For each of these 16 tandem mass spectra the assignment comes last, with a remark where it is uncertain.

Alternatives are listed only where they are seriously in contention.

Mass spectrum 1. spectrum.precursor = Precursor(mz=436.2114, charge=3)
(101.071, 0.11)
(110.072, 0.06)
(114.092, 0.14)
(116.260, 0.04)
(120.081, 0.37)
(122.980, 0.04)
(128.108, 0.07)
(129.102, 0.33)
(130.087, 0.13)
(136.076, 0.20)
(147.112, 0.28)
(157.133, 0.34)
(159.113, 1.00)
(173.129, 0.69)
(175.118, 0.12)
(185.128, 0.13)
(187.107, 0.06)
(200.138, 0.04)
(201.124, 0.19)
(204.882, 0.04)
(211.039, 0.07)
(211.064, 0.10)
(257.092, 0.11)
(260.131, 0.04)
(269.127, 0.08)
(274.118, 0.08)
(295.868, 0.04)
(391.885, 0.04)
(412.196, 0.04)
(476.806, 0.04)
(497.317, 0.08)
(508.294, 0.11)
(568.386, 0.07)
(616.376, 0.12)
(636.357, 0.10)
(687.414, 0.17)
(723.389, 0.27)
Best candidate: no peptide assigned

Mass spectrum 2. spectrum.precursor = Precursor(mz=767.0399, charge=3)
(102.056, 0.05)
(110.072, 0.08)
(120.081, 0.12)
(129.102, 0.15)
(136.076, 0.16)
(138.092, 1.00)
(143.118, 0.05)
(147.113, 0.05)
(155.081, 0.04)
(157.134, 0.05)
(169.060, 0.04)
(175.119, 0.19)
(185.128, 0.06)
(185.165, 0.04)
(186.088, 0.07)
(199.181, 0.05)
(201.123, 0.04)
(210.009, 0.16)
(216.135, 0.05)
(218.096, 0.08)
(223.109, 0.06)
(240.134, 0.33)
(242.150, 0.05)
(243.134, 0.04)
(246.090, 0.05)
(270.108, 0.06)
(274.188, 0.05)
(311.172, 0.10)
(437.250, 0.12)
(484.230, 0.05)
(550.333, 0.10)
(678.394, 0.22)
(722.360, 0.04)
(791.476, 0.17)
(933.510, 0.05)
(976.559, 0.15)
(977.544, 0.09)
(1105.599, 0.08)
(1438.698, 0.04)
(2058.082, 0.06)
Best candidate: AC[+71.0371]EASLSKPFLEVMNEFNAK (likely)
Interpreted peaks:
immonium E: 102.06
immonium F: 120.08
y1-H2O: 129.10
y1: 147.11
y2-NH3: 201.12
a2: 218.10
y4 2+: 240.13
b2: 246.09
y12: 1438.70

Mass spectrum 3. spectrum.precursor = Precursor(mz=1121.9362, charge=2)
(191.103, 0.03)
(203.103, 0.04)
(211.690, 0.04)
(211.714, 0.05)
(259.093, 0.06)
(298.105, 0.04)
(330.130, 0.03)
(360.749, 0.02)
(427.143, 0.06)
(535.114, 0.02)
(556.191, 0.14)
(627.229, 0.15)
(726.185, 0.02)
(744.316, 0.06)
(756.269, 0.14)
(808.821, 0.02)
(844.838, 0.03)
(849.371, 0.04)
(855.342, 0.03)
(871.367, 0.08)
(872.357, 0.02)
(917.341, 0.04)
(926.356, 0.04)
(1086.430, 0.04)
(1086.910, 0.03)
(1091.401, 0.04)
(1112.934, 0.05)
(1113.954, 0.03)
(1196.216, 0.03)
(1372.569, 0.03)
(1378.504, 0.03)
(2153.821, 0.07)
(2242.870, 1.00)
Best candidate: no confident match

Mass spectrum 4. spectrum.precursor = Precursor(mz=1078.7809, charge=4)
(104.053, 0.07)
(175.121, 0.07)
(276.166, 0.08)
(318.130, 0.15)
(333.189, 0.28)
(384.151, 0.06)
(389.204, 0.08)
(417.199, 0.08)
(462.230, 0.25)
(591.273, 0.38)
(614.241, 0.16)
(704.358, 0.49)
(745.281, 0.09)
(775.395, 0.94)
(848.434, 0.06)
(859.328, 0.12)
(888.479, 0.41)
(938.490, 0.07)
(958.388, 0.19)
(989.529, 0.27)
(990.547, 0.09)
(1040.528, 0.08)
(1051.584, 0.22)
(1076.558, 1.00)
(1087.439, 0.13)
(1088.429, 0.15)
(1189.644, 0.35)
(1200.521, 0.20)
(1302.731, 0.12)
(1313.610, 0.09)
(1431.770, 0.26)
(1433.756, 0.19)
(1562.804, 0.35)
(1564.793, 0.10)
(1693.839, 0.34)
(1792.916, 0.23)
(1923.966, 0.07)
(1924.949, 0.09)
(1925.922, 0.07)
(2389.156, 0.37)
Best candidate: TTDVTGIIHLPEGVEMVMPGDNTEMNVELISTIAIEEGTR (confident)
Modifications: none
Monoisotopic mass: 4311.0960 Da
Explained intensity: 83%
Cleavages seen: 22 of 39
Protein match: Elongation factor Tu (tuf, P33166)
Position in protein: 337-376
Residues whose order the peaks leave open: T1-D3, T5-H9, P11-V14, P19-V27
Interpreted peaks:
immonium M: 104.05
y1: 175.12
y2: 276.17
b3: 318.13
y3: 333.19
internal-PGDN: 384.15
a4: 389.20
b4: 417.20
y4: 462.23
y5: 591.27
internal-PGDNTE: 614.24
y6: 704.36
y7: 775.40
y8: 888.48
b9: 938.49
y9: 989.53
b10: 1051.58
y10: 1076.56
y11: 1189.64
y12: 1302.73
y13: 1431.77
b14: 1433.76
b15: 1562.80
b16: 1693.84
b17: 1792.92
b18: 1923.97
y22: 2389.16

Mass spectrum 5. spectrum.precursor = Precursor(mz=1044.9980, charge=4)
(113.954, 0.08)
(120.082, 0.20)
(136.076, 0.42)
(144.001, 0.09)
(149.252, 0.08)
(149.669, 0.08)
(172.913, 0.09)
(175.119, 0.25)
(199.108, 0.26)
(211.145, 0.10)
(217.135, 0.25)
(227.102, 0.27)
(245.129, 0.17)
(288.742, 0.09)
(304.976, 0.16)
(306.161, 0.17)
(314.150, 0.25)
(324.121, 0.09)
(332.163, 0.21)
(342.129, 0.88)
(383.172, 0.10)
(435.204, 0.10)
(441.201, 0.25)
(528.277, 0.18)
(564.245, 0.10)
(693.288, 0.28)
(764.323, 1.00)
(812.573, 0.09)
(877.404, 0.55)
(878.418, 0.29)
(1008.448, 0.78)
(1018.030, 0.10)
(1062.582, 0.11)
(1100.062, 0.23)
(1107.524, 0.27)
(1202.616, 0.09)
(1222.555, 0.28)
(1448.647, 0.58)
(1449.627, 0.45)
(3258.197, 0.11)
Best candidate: GKDINPEFQIGAMVSHVPIYPFSSNPEDVMLAEEEMR (probable)
Modifications: none
Monoisotopic mass: 4175.9642 Da
Explained intensity: 78%
Cleavages seen: 12 of 36
Protein match: Aryl-phospho-beta-D-glucosidase BglA (bglA, P42973)
Position in protein: 225-261
Residues whose order the peaks leave open: G1-N5, P6-N25, P26-E27
Interpreted peaks:
immonium F: 120.08
immonium Y: 136.08
y1: 175.12
b4-NH3 2+: 199.11
internal-PI: 211.15
internal-PF-CO: 217.14
internal-PE: 227.10
internal-PF: 245.13
y2: 306.16
internal-PFS-H2O: 314.15
internal-PED-H2O: 324.12
internal-PFS: 332.16
internal-PED: 342.13
y3: 435.20
internal-PEDV: 441.20
b5: 528.28
y4: 564.25
y5: 693.29
y6: 764.32
y7: 877.40
y8: 1008.45
y9: 1107.52
y10: 1222.56
y12: 1448.65

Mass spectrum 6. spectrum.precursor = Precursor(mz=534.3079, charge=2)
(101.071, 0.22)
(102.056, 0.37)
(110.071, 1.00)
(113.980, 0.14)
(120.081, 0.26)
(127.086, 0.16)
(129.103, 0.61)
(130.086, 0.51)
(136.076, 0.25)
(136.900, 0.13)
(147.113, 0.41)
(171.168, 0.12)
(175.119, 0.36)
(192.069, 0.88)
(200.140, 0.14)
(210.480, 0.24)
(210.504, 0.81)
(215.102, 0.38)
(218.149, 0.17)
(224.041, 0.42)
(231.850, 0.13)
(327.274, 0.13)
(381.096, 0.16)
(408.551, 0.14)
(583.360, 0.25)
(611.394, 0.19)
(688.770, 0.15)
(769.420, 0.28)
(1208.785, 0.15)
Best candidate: no reliable match

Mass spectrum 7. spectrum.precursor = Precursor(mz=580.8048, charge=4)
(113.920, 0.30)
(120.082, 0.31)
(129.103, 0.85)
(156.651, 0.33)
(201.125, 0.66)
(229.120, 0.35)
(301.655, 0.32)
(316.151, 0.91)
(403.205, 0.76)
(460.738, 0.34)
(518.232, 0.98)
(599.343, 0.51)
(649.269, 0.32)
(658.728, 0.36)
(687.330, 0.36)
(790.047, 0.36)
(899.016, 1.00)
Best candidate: EDILKGEIPEHIAIIMDGNGR (possible)
Interpreted peaks:
y4: 403.21
y5: 518.23
b5: 599.34
y6: 649.27

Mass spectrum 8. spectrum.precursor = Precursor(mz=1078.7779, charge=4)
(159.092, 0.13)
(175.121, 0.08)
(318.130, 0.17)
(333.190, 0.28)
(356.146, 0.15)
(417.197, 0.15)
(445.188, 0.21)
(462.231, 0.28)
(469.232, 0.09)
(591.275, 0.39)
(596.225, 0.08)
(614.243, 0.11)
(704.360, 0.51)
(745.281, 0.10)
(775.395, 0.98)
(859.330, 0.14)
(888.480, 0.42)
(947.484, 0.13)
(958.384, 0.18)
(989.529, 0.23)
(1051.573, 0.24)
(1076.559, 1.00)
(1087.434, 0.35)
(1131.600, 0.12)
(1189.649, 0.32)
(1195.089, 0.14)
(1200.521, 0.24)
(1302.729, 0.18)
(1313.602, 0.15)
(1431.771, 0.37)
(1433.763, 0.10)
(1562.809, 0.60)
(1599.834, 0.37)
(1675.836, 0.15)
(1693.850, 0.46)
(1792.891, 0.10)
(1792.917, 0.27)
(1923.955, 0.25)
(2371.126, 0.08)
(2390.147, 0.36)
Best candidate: TTDVTGIIHLPEGVEMVMPGDNTEMNVELISTIAIEEGTR (confident)
Modifications: none
Monoisotopic mass: 4311.0960 Da
Explained intensity: 75%
Cleavages seen: 20 of 39
Protein match: Elongation factor Tu (tuf, P33166)
Position in protein: 337-376
Residues whose order the peaks leave open: T1-D3, T5-L10, P11-V14, P19-V27, G38-T39
Interpreted peaks:
y1: 175.12
b3: 318.13
y3: 333.19
b4: 417.20
y4: 462.23
y5: 591.28
internal-PGDNTE: 614.24
y6: 704.36
y7: 775.40
y8: 888.48
y9: 989.53
b10: 1051.57
y10: 1076.56
y11: 1189.65
y22 2+: 1195.09
y12: 1302.73
y13: 1431.77
b14: 1433.76
b15: 1562.81
b16-H2O: 1675.84
b16: 1693.85
b17: 1792.92
b18: 1923.96
b23-H2O: 2390.15

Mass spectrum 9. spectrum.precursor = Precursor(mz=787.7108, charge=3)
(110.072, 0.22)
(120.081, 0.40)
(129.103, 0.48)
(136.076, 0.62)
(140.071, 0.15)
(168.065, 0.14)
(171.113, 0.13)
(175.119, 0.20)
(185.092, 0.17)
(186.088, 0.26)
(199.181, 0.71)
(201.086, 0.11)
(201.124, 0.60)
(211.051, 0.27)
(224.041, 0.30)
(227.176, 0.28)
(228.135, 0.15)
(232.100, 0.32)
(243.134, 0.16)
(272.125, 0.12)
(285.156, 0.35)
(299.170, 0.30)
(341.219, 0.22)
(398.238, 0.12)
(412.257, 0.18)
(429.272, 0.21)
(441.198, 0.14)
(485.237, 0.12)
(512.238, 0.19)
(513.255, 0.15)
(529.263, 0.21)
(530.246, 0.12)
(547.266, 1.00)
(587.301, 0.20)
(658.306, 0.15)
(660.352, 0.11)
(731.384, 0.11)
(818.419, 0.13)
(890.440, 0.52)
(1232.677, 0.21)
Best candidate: DIPPLGTTHADYFDSAIPC[+71.0371]TR (probable)
Protein match: L-ribulose-5-phosphate 4-epimerase (araD, P94525)
Position in protein: 109-129
Interpreted peaks:
immonium H: 110.07
immonium F: 120.08
immonium Y: 136.08
y1: 175.12
a2: 201.12
y4: 547.27
y5: 660.35
y6: 731.38
y7: 818.42

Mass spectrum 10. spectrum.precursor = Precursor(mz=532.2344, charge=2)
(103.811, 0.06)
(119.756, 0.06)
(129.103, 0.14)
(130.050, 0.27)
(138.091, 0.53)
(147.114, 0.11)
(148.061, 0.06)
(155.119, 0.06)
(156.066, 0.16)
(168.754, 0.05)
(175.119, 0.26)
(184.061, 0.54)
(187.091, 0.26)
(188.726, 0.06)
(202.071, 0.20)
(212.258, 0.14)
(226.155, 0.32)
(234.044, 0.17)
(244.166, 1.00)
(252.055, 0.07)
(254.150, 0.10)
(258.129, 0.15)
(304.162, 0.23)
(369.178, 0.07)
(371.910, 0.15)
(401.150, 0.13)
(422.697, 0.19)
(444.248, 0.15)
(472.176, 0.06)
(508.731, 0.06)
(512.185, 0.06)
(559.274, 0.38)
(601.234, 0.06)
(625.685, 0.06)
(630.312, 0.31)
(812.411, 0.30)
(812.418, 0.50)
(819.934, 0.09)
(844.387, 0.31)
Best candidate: unknown

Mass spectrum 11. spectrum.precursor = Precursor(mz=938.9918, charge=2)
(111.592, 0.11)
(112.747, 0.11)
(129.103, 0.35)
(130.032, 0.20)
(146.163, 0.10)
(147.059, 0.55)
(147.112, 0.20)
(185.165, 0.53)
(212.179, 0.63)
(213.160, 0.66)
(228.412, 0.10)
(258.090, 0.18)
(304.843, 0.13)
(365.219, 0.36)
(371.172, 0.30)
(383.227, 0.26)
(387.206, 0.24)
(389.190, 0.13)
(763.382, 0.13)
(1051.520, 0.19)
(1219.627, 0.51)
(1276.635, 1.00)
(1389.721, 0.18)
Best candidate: unidentified

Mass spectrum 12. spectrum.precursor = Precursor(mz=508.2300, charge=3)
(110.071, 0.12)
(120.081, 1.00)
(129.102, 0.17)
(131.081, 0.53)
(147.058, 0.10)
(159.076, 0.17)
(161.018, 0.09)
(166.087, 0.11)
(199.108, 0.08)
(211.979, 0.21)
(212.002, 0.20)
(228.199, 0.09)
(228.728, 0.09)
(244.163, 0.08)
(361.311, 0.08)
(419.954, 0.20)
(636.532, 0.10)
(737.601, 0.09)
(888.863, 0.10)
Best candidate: KM(ox)PDEADDYTPPK (possible)
Interpreted peaks:
y1-H2O: 129.10
y2: 244.16

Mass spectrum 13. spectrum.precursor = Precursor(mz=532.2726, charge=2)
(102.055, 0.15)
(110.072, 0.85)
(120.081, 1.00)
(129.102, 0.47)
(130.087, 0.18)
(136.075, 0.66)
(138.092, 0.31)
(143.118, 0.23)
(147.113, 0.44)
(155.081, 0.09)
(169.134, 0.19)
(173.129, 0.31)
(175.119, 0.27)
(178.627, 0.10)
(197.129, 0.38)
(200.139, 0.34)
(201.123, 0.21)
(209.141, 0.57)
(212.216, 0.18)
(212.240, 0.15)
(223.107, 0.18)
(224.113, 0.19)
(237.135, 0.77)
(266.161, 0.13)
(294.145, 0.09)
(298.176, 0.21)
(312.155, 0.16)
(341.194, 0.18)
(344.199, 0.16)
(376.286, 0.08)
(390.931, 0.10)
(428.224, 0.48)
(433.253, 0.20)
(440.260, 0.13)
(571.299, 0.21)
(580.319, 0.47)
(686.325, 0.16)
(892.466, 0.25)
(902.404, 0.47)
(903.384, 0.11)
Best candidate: no reliable match

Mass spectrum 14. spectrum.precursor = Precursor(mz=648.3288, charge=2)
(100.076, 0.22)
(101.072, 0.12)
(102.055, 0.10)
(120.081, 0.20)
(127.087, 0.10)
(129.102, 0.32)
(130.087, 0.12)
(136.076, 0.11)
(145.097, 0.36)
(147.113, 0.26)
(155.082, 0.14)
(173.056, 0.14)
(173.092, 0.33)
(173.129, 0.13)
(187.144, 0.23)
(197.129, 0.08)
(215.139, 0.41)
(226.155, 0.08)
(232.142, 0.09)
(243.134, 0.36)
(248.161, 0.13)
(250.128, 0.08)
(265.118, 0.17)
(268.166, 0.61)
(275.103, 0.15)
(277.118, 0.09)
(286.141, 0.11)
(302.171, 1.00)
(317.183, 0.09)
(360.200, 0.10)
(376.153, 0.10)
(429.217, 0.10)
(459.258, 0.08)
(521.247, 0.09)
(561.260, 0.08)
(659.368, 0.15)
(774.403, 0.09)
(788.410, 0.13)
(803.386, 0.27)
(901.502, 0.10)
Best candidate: unidentified

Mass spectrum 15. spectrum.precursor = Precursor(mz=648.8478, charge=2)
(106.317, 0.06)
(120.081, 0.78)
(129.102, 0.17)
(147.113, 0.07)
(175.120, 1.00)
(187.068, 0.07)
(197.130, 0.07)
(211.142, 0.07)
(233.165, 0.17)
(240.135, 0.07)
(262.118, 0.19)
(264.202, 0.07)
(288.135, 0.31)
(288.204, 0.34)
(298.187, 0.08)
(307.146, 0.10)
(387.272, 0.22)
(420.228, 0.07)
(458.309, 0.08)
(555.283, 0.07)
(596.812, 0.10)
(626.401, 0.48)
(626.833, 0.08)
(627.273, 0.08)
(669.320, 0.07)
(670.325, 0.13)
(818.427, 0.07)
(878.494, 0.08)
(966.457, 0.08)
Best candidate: no peptide assigned

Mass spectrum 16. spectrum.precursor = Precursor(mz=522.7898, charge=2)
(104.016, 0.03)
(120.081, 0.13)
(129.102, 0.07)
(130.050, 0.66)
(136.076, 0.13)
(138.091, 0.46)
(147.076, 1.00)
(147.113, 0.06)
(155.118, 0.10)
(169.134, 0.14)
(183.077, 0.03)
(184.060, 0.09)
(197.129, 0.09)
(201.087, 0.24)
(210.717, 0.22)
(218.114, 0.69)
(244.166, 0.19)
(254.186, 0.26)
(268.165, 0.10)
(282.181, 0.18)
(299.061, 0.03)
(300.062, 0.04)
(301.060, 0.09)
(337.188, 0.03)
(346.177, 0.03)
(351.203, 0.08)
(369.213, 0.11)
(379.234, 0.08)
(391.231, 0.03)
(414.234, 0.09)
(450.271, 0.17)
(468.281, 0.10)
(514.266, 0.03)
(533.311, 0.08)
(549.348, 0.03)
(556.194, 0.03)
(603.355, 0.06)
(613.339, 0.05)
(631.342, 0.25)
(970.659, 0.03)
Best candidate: not identified

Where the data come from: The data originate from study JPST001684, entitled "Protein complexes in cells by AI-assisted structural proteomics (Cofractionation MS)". The biological material was derived from Bacillus subtilis subsp. subtilis str. 168. Digestion enzyme: trypsin. Instrument of acquisition: Q Exactive.